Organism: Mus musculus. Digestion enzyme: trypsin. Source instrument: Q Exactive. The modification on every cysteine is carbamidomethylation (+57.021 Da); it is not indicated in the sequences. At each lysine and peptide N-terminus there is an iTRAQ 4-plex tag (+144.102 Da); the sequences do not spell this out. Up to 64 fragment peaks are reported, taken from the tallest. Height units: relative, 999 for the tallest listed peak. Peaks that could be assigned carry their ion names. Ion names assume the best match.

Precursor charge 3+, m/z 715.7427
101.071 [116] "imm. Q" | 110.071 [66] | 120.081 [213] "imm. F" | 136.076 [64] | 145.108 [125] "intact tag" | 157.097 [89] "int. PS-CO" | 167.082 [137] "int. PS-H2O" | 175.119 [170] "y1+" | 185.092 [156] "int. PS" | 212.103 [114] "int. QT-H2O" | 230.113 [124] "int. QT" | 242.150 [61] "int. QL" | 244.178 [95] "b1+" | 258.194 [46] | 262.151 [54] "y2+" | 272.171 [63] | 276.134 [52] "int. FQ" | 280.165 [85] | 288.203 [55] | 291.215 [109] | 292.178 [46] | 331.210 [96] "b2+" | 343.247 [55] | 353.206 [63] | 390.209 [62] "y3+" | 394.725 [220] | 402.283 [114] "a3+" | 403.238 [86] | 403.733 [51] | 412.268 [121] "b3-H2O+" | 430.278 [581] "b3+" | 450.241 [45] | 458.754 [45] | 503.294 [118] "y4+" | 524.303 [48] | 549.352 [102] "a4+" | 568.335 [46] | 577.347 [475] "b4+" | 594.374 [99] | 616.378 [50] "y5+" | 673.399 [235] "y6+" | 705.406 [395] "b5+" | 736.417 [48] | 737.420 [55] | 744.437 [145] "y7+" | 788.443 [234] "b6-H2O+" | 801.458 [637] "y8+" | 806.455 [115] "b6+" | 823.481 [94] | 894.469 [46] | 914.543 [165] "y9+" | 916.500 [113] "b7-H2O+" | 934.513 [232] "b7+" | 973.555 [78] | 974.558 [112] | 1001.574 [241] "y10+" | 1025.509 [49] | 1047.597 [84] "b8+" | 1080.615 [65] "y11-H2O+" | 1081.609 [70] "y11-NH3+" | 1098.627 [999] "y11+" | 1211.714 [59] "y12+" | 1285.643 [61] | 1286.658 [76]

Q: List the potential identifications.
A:
1) VSVFQTQLPSLGAGLLQSR | 99%